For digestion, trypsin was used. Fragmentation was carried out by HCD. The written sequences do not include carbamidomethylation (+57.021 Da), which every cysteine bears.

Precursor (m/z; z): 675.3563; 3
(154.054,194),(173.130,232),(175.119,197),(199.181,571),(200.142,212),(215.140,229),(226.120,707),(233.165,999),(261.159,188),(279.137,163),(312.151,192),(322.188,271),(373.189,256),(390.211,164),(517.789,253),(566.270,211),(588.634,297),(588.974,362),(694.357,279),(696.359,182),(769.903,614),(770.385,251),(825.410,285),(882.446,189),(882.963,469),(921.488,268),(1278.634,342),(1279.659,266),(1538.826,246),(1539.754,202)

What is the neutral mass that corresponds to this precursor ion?
2023.047 Da, which is the difference m/z − 1.00728 multiplied by 3.

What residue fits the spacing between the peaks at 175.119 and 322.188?
The peaks are 147.069 apart, matching phenylalanine (F) with residue mass 147.068.

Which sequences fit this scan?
{"FIPQFIEDLNLKDEFR": "99%"}

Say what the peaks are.
mz,ion
175.119,y1
226.120,y3^2+
233.165,a2
261.159,b2
322.188,y2
373.189,internal PQF
517.789,y8^2+
588.634,y14^3+
588.974,y14^3+ M+1
694.357,y5
696.359,y11^2+
769.903,y12^2+
825.410,y13-NH3^2+
882.446,y14^2+
921.488,y7
1278.634,y10